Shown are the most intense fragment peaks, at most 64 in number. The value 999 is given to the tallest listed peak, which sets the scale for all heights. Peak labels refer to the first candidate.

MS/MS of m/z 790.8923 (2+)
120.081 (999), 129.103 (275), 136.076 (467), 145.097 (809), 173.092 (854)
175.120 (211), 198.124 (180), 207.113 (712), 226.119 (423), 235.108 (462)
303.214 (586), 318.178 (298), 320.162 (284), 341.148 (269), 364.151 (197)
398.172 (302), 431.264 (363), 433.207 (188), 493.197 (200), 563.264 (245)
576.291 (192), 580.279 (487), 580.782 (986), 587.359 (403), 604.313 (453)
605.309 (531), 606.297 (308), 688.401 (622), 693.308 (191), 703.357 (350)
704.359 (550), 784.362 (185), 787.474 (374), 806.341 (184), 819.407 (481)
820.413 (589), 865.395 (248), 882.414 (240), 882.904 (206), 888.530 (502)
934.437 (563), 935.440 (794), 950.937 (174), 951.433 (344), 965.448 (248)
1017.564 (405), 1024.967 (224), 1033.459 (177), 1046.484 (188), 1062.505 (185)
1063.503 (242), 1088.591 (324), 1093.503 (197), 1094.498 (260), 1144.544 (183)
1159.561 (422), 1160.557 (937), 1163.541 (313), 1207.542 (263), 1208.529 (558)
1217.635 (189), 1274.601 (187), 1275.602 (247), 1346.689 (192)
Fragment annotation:
y3: 318.178
y4: 431.264
y6: 587.359
y7: 688.401
y8: 787.474
y9: 888.530
y10: 1017.564
y11: 1088.591
y12: 1217.635
y13: 1346.689
b2: 235.108
b3: 364.151
b4: 493.197
y1-H2O: 129.103
b10-H2O: 1033.459
a2: 207.113
imm(Y): 136.076
Top candidate: AYEEAETVTGVINGK
Match probability: 99%
Modifications: none
Precursor mass error: -1.8 ppm
Intensity explained: 25%
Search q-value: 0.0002
Observed mass: 1579.770 Da

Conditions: The proteins underwent trypsin digestion. Spectra were acquired by HCD fragmentation; the instrument was LTQ Orbitrap Elite.